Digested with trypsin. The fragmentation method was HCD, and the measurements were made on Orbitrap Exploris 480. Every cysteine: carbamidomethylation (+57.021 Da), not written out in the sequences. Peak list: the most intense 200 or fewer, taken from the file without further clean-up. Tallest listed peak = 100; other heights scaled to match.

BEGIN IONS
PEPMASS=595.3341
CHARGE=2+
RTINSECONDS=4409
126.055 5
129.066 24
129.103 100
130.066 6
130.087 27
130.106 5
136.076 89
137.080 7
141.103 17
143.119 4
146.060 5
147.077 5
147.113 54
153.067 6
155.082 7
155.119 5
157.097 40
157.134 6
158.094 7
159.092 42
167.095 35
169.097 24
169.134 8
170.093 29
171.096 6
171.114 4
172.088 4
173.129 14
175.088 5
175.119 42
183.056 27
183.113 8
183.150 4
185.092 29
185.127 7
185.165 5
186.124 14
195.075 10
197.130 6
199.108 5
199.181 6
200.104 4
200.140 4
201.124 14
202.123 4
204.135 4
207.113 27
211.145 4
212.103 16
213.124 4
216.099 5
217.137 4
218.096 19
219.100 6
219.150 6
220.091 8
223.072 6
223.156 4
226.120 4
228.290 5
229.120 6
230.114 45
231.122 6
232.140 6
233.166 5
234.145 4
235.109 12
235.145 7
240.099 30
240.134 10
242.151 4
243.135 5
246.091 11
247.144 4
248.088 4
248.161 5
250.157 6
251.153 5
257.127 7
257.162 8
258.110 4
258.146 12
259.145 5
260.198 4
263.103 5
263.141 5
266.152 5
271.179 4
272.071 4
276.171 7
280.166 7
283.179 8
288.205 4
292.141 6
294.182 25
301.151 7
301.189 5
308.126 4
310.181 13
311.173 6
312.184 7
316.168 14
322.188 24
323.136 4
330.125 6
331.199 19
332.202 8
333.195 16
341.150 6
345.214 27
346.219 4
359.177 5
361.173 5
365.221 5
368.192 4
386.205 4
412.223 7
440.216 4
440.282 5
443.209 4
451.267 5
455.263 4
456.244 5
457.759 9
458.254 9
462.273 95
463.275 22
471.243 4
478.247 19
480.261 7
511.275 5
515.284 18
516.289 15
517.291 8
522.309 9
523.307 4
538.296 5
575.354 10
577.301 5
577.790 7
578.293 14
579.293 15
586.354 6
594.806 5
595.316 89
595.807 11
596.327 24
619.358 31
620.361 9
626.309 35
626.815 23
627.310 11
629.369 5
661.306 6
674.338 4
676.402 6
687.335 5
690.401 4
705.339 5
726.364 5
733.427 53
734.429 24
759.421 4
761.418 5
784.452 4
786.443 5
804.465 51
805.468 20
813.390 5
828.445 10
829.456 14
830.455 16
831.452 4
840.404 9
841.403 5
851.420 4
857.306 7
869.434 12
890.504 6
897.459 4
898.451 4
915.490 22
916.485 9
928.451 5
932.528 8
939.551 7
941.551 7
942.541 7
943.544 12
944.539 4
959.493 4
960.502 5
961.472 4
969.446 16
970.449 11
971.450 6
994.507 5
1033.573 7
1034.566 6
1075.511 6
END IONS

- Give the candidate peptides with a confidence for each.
  #1 GVTQAGTLPAFK, probability 99%

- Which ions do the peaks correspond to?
  129.103: a2 | 130.087: y1-NH3 | 130.106: a2 iso1 | 147.113: y1 | 157.097: b2 | 212.103: internal AGT-H2O | 230.114: internal AGT | 240.134: b3-H2O | 257.127: internal QAG | 258.146: b3 | 276.171: y2-H2O | 294.182: y2 | 301.151: internal TQA | 316.168: internal PAF | 365.221: y3 | 368.192: b4-H2O | 386.205: b4 | 440.216: b5-NH3 | 457.759: y9-H2O^2 | 458.254: y9-NH3^2 | 462.273: y4 | 463.275: y4 iso1 | 575.354: y5 | 676.402: y6 | 733.427: y7 | 734.429: y7 iso1 | 804.465: y8 | 805.468: y8 iso1 | 915.490: y9-NH3 | 932.528: y9 | 1033.573: y10

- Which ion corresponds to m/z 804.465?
  The peak at m/z 804.465 belongs to y8, i.e. the last 8 residues (AGTLPAFK), charge 1+.

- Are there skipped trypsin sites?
  Missed sites: 0.

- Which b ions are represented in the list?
  b2, b3 and b4.

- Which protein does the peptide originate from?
  Vitellogenin (VG, Q27309), residues 504 to 515 (shared; other genes: 1).